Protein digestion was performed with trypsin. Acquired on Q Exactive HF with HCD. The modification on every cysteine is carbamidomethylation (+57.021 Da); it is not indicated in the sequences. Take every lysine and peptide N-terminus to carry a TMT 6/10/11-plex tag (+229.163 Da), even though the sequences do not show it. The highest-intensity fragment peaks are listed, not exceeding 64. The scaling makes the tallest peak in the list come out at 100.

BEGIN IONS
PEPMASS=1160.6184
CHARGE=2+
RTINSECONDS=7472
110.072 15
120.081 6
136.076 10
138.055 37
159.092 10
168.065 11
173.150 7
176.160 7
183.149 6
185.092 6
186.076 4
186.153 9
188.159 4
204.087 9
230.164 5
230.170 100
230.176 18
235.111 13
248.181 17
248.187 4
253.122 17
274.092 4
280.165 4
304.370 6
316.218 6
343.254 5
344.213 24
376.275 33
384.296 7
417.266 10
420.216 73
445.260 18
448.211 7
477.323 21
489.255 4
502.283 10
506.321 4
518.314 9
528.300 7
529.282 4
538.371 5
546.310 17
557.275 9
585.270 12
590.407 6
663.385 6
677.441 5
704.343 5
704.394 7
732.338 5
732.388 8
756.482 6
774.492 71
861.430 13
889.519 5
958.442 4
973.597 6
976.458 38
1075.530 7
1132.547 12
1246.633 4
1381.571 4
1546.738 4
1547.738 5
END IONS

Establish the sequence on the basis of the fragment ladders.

The uncharged mass of the precursor at m/z 1160.6184 (2+) is 2319.222 Da.

Beginning at water plus a proton (19.018), read the y ions from the C-terminus:
y1 376.275: +357.257 = K(+229.16)
y2 477.323: +101.048 = T
y3 590.407: +113.084 = L/I
y4 677.441: +87.034 = S
y5 774.492: +97.051 = P
y6 889.519: +115.027 = D
MH+ minus the last y ion: 1430.71 = unidentified residues

The b series is read from the N-terminus and starts from a proton (1.007):
b1 344.213: +343.206 = N with the terminal +229.16
b2 445.260: +101.047 = T
b3 546.310: +101.050 = T
b4 732.388: +186.078 = W
b5 861.430: +129.042 = E
b6 976.458: +115.028 = D
b7 1075.530: +99.072 = V
b8 1132.547: +57.017 = G
b(n) 1546.738: +414.191 = unidentified residues

From b 1132.547, y 889.519 and the neutral mass: 299.17 = a gap that may be L/I + W (this step gives no order)

From these steps alone: NTTWEDVG(299.17 Da)DPSLTK. Mass does not tell L from I, so L stands for either.

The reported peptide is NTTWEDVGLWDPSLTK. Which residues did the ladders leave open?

LW accounts for the 299.17 gap (calc. 299.163).
Total: 2319.215 Da calculated, 2319.222 Da from the precursor.

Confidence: firm
Fragment assignments:
- whole tag, 230.170
- y5, 774.492
- b6, 976.458
- y1, 376.275
- b1, 344.213
- y2, 477.323
- b2, 445.260
- b3, 546.310
- b5, 861.430
- b8, 1132.547
- immonium W, 159.092
- a2, 417.266
- a3, 518.314
- b4, 732.388
- a4, 704.394
- b7, 1075.530
- b3-H2O, 528.300
- y5-H2O, 756.482
- a1, 316.218
- int. PS, 185.092
- y3, 590.407
- b11 iso1, 1547.738
- y4, 677.441
- y6, 889.519
- b6-H2O, 958.442
- b3-NH3, 529.282
- b11, 1546.738